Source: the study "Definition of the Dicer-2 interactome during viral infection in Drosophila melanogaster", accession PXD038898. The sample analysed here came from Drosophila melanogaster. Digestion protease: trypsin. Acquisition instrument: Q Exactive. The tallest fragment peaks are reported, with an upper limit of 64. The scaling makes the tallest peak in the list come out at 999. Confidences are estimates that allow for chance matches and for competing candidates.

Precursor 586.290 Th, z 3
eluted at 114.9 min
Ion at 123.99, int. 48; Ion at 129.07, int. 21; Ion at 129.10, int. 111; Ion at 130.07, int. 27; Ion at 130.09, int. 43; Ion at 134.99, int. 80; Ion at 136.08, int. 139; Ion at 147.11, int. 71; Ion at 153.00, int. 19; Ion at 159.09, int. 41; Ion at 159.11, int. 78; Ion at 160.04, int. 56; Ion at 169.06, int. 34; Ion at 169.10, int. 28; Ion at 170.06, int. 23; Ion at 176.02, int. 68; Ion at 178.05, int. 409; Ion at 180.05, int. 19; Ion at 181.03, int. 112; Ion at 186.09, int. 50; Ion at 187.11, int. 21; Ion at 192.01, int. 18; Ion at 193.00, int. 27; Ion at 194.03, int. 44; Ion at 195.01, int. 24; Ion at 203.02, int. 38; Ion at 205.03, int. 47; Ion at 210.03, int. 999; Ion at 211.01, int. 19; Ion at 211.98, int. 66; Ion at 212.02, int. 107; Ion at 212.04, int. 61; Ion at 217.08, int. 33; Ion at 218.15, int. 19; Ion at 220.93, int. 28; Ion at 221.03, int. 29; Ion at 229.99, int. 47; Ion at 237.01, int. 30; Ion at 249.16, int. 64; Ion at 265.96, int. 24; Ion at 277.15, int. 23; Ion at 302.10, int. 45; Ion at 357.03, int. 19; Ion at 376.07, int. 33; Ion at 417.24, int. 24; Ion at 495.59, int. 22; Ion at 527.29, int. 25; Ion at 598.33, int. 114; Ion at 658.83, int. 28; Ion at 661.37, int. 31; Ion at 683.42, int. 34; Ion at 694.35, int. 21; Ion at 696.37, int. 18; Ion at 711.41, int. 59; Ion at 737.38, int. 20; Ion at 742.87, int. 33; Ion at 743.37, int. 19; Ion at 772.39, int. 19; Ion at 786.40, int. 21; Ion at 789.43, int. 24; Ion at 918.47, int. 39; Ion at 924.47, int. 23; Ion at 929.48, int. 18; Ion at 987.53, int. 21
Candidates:
  GQSPAEAELHYLENAK, probability 90%
Modified residues: none | Elemental formula: C76H117N21O27 | Monoisotopic mass: 1755.8428 Da | Precursor neutral mass: 1755.848 Da | Order not shown by the fragments: G1-Q2, E6-E8, L9-H10, Y11-N14
Identified fragments:
129.10,y1-H2O
130.09,y1-NH3
136.08,immonium Y
147.11,y1
169.06,b2-NH3
186.09,b2
218.15,y2
495.59,y13+++
658.83,y11++
694.35,y12++
737.38,y6
742.87,y13++
786.40,y14++
987.53,y8